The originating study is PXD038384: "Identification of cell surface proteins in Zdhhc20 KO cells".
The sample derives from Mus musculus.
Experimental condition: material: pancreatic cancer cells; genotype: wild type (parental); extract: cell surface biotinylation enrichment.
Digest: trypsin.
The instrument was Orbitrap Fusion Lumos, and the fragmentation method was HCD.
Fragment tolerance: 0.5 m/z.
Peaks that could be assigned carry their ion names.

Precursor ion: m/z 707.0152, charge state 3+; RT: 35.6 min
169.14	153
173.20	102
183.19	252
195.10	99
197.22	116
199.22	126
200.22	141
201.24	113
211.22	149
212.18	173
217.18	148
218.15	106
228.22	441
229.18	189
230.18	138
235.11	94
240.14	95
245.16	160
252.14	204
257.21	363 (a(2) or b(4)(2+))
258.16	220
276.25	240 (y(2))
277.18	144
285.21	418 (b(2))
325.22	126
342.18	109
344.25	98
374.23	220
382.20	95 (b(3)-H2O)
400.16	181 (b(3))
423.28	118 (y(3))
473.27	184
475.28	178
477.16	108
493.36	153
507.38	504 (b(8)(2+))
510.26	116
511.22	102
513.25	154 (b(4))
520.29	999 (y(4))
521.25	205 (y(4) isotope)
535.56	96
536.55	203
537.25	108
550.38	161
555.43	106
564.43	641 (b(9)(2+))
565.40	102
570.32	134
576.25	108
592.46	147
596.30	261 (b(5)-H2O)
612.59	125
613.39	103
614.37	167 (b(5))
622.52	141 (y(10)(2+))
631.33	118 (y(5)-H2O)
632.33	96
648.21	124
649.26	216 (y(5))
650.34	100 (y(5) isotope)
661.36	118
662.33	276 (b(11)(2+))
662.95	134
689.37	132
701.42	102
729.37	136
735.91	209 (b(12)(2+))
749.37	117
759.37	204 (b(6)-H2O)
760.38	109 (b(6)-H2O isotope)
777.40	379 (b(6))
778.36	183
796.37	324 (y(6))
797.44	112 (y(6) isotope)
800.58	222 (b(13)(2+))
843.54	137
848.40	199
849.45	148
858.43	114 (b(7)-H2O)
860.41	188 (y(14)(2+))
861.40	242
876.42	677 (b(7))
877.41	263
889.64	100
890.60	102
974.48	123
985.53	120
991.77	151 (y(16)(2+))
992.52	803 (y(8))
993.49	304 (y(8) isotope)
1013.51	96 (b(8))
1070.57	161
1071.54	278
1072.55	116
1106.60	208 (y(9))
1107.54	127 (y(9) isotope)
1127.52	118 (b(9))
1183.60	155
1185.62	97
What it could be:
* HFDLTYVHNPVFEPFEK: 99%
Mods: none | Calculated mass: 2118.0211 Da | Precursor mass error: +1.3 ppm | Explained intensity: 50% | Cleavages seen: 14 of 16 | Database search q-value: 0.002 | Protein: Hepatocyte growth factor receptor (Met, P16056) | Location: 829-845 | Taxon: Mus musculus | Residues whose order the peaks leave open: P10-V11, E16-K17